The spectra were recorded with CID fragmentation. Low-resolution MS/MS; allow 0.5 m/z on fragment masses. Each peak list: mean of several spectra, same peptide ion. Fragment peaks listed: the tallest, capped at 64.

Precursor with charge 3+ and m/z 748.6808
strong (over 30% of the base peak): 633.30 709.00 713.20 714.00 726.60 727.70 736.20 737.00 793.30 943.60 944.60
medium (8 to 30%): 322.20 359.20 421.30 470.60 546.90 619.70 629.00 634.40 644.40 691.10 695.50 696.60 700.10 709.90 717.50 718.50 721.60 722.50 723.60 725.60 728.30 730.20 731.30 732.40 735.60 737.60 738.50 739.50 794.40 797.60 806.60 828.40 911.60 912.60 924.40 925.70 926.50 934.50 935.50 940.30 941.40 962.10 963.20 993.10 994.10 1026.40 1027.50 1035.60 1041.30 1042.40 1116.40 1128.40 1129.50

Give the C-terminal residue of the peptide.
R, arginine.

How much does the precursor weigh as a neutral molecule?
Taking the proton mass 1.00728 off the m/z and then multiplying by 3 gives 2243.021 Da.

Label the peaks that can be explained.
| m/z | ion |
|---|---|
| 322.20 | y2 |
| 359.20 | b3 |
| 421.30 | y3 |
| 629.00 | y10 2+ |
| 633.30 | y5 |
| 634.40 | y5 M+1 |
| 709.00 | y11 2+ |
| 726.60 | b13 2+ |
| 793.30 | y6 |
| 794.40 | y6 M+1 |
| 806.60 | b14 2+ |
| 828.40 | b8 |
| 912.60 | b16 2+ |
| 940.30 | y7 |
| 941.40 | y7 M+1 |
| 943.60 | y16 2+ |
| 962.10 | b17 2+ |
| 993.10 | y17 2+ |
| 1035.60 | b18 2+ |
| 1041.30 | y8 |
| 1042.40 | y8 M+1 |
| 1128.40 | y9 |
| 1129.50 | y9 M+1 |

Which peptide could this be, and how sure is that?
* MKVPSTIAC(+57.02)QSTM(+15.99)C(+57.02)PDVFR - near certain

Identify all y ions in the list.
y2, y3, y5, y6, y7, y8, y9, y10, y11, y16 and y17.

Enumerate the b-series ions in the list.
b3, b8, b13, b14, b16, b17 and b18.